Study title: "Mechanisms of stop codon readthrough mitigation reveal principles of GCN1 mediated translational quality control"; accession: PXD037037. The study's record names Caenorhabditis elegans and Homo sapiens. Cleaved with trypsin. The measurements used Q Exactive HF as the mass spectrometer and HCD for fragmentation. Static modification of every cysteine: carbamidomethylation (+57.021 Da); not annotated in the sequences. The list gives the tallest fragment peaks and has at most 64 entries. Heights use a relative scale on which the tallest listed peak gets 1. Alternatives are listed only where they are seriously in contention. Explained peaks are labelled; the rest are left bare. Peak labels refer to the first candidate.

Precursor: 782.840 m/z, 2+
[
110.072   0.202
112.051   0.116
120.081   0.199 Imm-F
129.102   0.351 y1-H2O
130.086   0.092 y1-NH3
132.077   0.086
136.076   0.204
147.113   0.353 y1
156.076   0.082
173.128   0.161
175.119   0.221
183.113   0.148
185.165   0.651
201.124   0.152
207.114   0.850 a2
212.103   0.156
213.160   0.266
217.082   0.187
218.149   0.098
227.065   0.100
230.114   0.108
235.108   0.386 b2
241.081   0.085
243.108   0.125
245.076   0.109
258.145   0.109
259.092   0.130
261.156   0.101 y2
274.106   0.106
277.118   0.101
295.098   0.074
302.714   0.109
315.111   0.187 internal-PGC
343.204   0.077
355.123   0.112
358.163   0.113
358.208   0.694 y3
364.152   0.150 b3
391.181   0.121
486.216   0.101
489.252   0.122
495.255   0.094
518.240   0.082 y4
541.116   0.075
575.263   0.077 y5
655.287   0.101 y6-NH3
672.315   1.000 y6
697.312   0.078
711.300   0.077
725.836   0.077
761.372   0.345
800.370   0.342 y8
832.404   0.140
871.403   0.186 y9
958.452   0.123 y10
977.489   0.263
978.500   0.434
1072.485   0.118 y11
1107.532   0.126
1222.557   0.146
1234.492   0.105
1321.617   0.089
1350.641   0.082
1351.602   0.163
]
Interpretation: SFEENSAGAPGCPNK, probability 99%
Modifications: only the fixed ones
Monoisotopic mass: 1563.6624 Da
Bonds covered: 12 of 14
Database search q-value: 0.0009
Protein match: WW domain-containing protein (pqbp-1.1, O16786)
Residues: 36-50
Organism: Caenorhabditis elegans
Order not fixed by the main ion series: S1-F2, G8-A9